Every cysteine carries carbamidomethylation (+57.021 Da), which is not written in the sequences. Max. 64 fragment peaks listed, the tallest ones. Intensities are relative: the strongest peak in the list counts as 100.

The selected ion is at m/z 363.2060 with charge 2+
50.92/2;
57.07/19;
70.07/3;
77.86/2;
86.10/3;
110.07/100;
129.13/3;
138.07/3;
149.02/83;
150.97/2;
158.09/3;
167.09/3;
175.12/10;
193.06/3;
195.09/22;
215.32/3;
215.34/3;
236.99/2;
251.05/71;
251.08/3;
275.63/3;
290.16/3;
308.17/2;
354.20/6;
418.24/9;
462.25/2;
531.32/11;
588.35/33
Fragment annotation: [(86.10, "Imm-L/I"), (110.07, "Imm-H"), (158.09, "y1-NH3+"), (167.09, "a2+"), (175.12, "y1+"), (195.09, "b2+"), (290.16, "b3-H2O+"), (308.17, "b3+"), (354.20, "precursor-H2O++"), (418.24, "y4+"), (462.25, "b5-H2O+"), (531.32, "y5+"), (588.35, "y6+")]
Best hit: HGLATAR, firm, 99%
Molecular formula: C30H52N12O9 | Monoisotopic mass: 724.3980 Da | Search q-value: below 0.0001 | Protein match: ATP synthase subunit delta (atpH, Q0RDB1) | Protein positions: 7-13 | Taxon: Frankia alni | Order taken from the database: A4-A6

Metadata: The biological source of the sample is Frankia alni ACN14a. The sample: strain: ACN14a. Enzyme: trypsin. MS/MS acquired on Q Exactive.